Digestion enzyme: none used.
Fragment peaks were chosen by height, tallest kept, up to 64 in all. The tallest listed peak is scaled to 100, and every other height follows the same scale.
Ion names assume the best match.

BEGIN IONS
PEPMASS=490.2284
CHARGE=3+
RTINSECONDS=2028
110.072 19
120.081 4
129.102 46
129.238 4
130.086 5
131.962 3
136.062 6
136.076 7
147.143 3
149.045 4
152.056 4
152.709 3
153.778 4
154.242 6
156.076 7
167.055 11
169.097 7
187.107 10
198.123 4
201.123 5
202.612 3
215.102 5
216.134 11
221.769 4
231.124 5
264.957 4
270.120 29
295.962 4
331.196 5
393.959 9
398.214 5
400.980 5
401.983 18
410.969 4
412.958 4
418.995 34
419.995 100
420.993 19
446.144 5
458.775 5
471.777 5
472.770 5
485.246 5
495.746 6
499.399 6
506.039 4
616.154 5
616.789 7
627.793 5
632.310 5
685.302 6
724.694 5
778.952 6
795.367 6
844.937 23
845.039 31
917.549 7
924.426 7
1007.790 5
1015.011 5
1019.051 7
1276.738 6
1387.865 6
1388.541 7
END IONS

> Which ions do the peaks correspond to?
270.120: y(2)
398.214: y(3)
485.246: y(4)
632.310: y(5)
795.367: y(6)
924.426: y(7)
627.793: y(10)^2
685.302: y(11)^2
215.102: b(2)
187.107: a(2)
110.072: imm H
120.081: imm F
136.076: imm Y

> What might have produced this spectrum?
VDDSKEYFSKHN (confidence 99%)

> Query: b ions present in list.
b2.

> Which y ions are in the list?
y2, y3, y4, y5, y6, y7, y10 and y11.

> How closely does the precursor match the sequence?
That is an error of +0.2 ppm, since the calculated m/z is 490.2283.

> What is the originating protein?
Peroxiredoxin-2 (PRDX2, P32119), residues 187 to 198.